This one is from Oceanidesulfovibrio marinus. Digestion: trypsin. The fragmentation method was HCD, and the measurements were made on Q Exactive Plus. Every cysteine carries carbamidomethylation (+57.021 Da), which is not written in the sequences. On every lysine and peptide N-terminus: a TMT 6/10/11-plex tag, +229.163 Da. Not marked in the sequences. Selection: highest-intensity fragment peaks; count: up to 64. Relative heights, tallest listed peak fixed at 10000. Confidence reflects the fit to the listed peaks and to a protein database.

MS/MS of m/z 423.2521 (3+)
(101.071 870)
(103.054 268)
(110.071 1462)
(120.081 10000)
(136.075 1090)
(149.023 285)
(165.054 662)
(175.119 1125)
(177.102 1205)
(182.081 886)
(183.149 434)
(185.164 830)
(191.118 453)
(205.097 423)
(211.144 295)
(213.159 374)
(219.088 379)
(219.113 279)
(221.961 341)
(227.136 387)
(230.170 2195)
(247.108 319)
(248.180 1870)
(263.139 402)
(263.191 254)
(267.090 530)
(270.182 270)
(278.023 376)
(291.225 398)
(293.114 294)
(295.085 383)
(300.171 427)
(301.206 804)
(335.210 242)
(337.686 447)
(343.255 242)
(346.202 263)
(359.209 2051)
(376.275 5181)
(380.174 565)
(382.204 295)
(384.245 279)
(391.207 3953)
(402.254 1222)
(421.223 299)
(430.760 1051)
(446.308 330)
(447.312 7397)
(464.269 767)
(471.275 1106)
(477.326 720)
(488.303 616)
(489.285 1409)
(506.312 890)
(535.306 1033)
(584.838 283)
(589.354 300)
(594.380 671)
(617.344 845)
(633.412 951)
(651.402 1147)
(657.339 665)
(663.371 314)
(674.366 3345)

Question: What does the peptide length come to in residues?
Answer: The peptide has 8 residues.

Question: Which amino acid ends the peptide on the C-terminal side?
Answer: The residue is lysine (K).

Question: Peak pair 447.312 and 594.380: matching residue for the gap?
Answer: Between the peaks lies a gap of 147.068, matching phenylalanine (F), for which the residue mass is 147.068.

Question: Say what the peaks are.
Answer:
376.275,y1 +K
447.312,y2 +A
594.380,y3 +F
651.402,y4 +G
301.206,b1 +A
402.254,b2 +T
489.285,b3 +S
617.344,b4 +Q
674.366,b5 +G
384.245,b2-H2O
471.275,b3-H2O
657.339,b5-NH3
177.102,int GF-CO
191.118,int FA-CO
205.097,int GF
219.113,int FA
101.071,Q immonium
120.081,F immonium
230.170,intact tag

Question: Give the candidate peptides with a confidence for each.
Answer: ATSQGFAK, probability 0.99

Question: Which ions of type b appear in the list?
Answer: b1, b2, b3, b4 and b5.